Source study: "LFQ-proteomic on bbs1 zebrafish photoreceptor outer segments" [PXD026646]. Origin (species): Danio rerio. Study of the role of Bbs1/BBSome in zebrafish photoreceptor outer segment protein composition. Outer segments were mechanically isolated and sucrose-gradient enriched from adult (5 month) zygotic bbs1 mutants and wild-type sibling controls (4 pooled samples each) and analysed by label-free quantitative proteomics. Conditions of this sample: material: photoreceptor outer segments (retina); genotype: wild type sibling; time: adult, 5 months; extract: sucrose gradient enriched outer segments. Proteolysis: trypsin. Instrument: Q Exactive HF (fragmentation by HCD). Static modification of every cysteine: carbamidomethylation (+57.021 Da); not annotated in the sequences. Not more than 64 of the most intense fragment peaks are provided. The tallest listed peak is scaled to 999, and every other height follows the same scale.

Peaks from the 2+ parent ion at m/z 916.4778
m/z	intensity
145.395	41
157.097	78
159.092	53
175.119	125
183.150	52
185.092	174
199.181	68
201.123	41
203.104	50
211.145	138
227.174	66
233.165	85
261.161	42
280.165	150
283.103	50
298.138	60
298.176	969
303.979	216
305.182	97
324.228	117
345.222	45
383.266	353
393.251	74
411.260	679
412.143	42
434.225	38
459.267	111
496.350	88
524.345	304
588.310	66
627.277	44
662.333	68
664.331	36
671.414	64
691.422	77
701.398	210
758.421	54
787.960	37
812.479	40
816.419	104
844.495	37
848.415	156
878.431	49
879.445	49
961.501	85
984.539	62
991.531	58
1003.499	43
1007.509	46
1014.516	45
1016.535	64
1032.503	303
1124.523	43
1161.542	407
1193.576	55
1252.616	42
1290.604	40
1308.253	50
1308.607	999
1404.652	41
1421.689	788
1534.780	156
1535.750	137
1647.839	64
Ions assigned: 175.119 = y1 +R; 345.222 = y3 +AV; 459.267 = y4 +N; 588.310 = y5 +E; 701.398 = y6 +L; 816.419 = y7 +D; 1032.503 = y9 +DT; 1161.542 = y10 +E; 1308.607 = y11 +F; 1421.689 = y12 +I; 1534.780 = y13 +I; 185.092 = b2 +SP; 298.176 = b3 +L; 411.260 = b4 +I; 524.345 = b5 +I; 671.414 = b6 +F; 1016.535 = b9 +EDT; 1290.604 = y11-18; 1404.652 = y12-17; 280.165 = b3-18; 393.251 = b4-18; 157.097 = a2; 383.266 = a4; 496.350 = a5; 183.150 = int PL-28; 199.181 = int LI-28; 211.145 = int PL; 227.174 = int LI; 233.165 = int IF-28; 261.161 = int IF; 324.228 = int PLI
Putative peptide: SPLIIFEDTDLENAVR
Probability: 99%
Modified residues: none | Theoretical neutral mass: 1830.9363 Da | Mass error: +2.6 ppm | Matched intensity: 77% | Bonds covered: 12 of 15 | Organism: Danio rerio